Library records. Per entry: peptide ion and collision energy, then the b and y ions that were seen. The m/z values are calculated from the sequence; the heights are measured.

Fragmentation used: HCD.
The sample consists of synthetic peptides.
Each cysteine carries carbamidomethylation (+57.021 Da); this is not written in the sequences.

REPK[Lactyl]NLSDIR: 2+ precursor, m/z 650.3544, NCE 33
175.1190 [16] [y1] 286.1510 [5] [b2] 288.2030 [100] [y2] 405.7271 [1] [b6(2+)] 490.2620 [1] [y4]
506.7565 [1] [b8(2+)] 507.7826 [2] [y8(2+)] 563.2986 [1] [b9(2+)] 583.3198 [1] [b4] 603.3461 [1] [y5]
697.3628 [2] [b5] 717.3890 [1] [y6] 810.4468 [1] [b6] 897.4789 [1] [b7] 1012.5058 [92] [b8]
1125.5898 [3] [b9] 1143.6005 [4] [y9]

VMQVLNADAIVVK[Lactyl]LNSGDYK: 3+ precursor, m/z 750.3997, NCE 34
147.1128 [44] [y1] 231.1162 [9] [b2] 310.1761 [64] [y2] 359.1747 [52] [b3] 425.2031 [13] [y3]
458.2432 [26] [b4] 482.2245 [16] [y4] 498.7535 [8] [y8(2+)] 569.2566 [41] [y5] 571.3272 [21] [b5]
683.2995 [79] [y6] 685.3702 [11] [b6] 756.4073 [15] [b7] 782.9145 [15] [y14(2+)] 796.3835 [93] [y7]
871.4342 [10] [b8] 942.4713 [42] [b9] 996.4996 [99] [y8] 1055.5554 [21] [b10] 1095.5681 [100] [y9]
1194.6365 [59] [y10]

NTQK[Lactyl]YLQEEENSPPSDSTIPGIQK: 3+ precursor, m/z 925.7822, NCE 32
138.0893 [1] [y2(2+)] 147.1128 [14] [y1] 216.0979 [10] [b2] 275.1714 [14] [y2] 344.1565 [14] [b3]
354.1716 [1] [b5(2+)] 388.2554 [1] [y3] 445.2769 [5] [y4] 474.7429 [2] [b7(2+)] 542.3297 [100] [y5]
544.2725 [17] [b4] 571.8062 [5] [y11(2+)] 620.3326 [79] [y12(2+)] 655.4138 [2] [y6] 707.3359 [9] [b5]
820.4199 [3] [b6] 843.4935 [7] [y8] 948.4785 [4] [b7] 958.5204 [3] [y9] 1045.5524 [1] [y10]
1077.5211 [2] [b8] 1116.5370 [6] [y20(2+)] 1142.6052 [20] [y11] 1194.5455 [14] [b21(2+)] 1206.5637 [1] [b9]
1239.6580 [14] [y12] 1335.6063 [3] [b10] 1449.6492 [1] [b11] 1536.6813 [4] [b12] 1569.7755 [1] [y15]

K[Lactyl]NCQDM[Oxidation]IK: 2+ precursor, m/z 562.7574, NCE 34
147.1128 [98] [y1] 260.1969 [98] [y2] 407.2323 [100] [y3]

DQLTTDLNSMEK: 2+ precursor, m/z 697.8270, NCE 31
147.1128 [14] [y1] 244.0928 [100] [b2] 276.1554 [8] [y2] 357.1768 [17] [b3] 407.1959 [5] [y3]
458.2245 [6] [b4] 494.2279 [9] [y4] 559.2722 [1] [b5] 608.2708 [11] [y5] 721.3549 [18] [y6]
787.3832 [1] [b7] 836.3818 [10] [y7] 937.4295 [23] [y8] 988.4582 [1] [b9] 1038.4772 [39] [y9]
1151.5613 [26] [y10] 1248.5413 [1] [b11]

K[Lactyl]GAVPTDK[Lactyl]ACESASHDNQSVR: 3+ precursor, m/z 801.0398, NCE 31
175.1190 [41] [y1] 258.1448 [23] [b2] 274.1874 [2] [y2] 329.1819 [100] [b3] 361.2194 [6] [y3]
428.2504 [30] [b4] 471.2505 [4] [b8(2+)] 471.7230 [1] [y8(2+)] 489.2780 [2] [y4] 525.3031 [1] [b5]
550.7576 [3] [y10(2+)] 603.3209 [11] [y5] 694.8218 [1] [b12(2+)] 718.3478 [5] [y6] 730.8128 [1] [y13(2+)]
855.4067 [1] [y7] 941.4938 [1] [b8] 942.4388 [3] [y8] 1036.9688 [3] [y18(2+)] 1100.5079 [1] [y10]
1100.9980 [2] [y20(2+)] 1229.5505 [2] [y11]

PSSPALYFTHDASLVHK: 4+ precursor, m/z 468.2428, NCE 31
142.5895 [1] [y2(2+)] 147.1128 [33] [y1] 185.0921 [12] [b2] 248.6657 [2] [y4(2+)] 272.1241 [27] [b3]
284.1717 [37] [y2] 292.1818 [4] [y5(2+)] 327.7003 [3] [y6(2+)] 383.2401 [11] [y3] 439.8911 [5] [y11(3+)]
440.2140 [100] [b5] 453.7432 [36] [y8(2+)] 496.3242 [3] [y4] 504.2671 [42] [y9(2+)] 533.6157 [7] [y14(3+)]
551.2719 [1] [b10(2+)] 553.2980 [34] [b6] 577.8013 [59] [y10(2+)] 583.3562 [10] [y5] 644.3038 [19] [b12(2+)]
654.3933 [33] [y6] 659.3329 [50] [y11(2+)] 715.8750 [8] [y12(2+)] 716.3614 [6] [b7] 769.4203 [26] [y7]
862.4255 [1] [b16(2+)] 863.4298 [2] [b8] 906.4792 [11] [y8] 964.4775 [1] [b9] 1007.5269 [17] [y9]
1154.5953 [1] [y10]